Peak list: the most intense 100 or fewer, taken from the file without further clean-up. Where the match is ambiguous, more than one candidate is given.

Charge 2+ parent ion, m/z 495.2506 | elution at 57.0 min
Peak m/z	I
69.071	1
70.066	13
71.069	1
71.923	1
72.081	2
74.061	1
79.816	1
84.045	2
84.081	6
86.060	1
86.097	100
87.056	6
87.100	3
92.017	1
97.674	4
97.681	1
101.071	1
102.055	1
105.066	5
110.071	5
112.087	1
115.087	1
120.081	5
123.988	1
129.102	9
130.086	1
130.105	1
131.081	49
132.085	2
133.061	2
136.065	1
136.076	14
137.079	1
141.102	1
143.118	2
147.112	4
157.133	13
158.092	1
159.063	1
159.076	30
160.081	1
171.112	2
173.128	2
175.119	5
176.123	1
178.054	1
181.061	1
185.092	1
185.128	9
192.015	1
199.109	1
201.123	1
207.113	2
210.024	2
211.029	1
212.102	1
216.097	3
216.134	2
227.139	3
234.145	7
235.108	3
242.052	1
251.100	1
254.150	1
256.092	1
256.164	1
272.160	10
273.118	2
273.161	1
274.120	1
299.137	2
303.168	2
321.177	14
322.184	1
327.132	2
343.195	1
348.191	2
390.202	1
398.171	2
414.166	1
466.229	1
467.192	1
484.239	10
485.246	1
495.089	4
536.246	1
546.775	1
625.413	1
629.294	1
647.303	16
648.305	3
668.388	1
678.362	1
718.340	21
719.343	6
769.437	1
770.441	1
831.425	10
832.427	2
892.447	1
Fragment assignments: 147.112 = y1 +K | 234.145 = y2 +S | 321.177 = y3 +S | 484.239 = y4 +Y | 647.303 = y5 +Y | 718.340 = y6 +A | 831.425 = y7 +L | 159.076 = b2 +SA | 272.160 = b3 +L | 343.195 = b4 +A | 129.102 = y1-H2O | 130.086 = y1-NH3 | 216.134 = y2-H2O | 303.168 = y3-H2O | 466.229 = y4-H2O | 629.294 = y5-H2O | 254.150 = b3-H2O | 131.081 = a2 | 157.133 = internal-AL-CO | 185.128 = internal-AL | 207.113 = internal-AY-CO | 235.108 = internal-AY | 251.100 = internal-YS | 256.164 = internal-ALA | 299.137 = internal-YY-CO | 327.132 = internal-YY | 348.191 = internal-LAY | 398.171 = internal-AYY | 414.166 = internal-YYS | 84.081 = imm(K-NH3) | 86.097 = imm(L/I) | 136.076 = imm(Y) | 87.100 = imm(L/I) 13C | 130.105 = y1-H2O 13C | 132.085 = a2 13C | 137.079 = imm(Y) 13C | 160.081 = b2 13C | 273.161 = b3 13C | 485.246 = y4 13C | 648.305 = y5 13C | 719.343 = y6 13C | 832.427 = y7 13C
Assignment: SALAYYSSK 0.99
Mods: none | Formula: C45H68N10O15 | Backbone bonds with an ion: 7 of 8 | Observed mass: 988.487 Da | Order not shown by the fragments: S1-A2

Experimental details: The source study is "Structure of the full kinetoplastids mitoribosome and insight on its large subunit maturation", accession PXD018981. The study's record names Leishmania tarentolae and Trypanosoma cruzi cruzi. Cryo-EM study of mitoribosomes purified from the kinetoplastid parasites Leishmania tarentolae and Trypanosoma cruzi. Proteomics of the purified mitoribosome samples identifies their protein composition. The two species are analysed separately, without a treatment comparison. Proteins were proteolysed with trypsin. Fragmentation: HCD; instrument: Q Exactive.